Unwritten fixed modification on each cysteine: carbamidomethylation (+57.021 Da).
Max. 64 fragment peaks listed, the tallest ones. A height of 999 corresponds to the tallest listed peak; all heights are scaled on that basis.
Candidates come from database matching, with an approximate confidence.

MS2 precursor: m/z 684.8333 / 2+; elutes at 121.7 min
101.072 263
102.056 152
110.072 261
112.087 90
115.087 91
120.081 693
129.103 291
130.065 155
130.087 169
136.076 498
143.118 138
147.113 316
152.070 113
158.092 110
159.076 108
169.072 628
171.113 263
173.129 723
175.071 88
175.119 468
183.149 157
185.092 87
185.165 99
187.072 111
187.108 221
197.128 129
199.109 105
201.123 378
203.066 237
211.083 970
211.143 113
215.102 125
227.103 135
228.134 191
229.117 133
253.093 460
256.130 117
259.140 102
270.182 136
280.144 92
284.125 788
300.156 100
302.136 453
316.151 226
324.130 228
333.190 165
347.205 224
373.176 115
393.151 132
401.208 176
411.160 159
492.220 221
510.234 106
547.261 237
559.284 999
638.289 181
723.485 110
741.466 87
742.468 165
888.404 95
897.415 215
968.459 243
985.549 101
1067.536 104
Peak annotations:
imm. Q	101.07
imm. R-NH3	112.09
imm. F	120.08
y1-NH3	158.09
a2	175.07
y1	175.12
b2	203.07
internal VAG	228.13
y2-NH3	259.14
internal VVA	270.18
b3-H2O	284.13
b3	302.14
y3	347.21
b4	401.21
y4-H2O	547.26
y7	897.42
y8	968.46
y9	1067.54
Candidate: DSVVAGFQW[+31.9898]ATR
Posterior probability: 0.85
Also possible: other, 0.15
Monoisotopic mass: 1367.6470 Da
Intensity explained: 31%
Bonds covered: 6 of 11
From protein: Elongation factor 2 (eef-2, P29691)
Protein positions: 671-682
Protein's organism: Caenorhabditis elegans
Observed mass: 1367.652 Da
Residues whose order the peaks leave open: D1-S2, G6-W9, A10-T11

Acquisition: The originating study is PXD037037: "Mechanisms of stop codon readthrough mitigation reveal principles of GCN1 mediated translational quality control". Organisms in this study: Caenorhabditis elegans and Homo sapiens. The peptides come from proteins digested with trypsin. These are HCD spectra acquired on Q Exactive HF.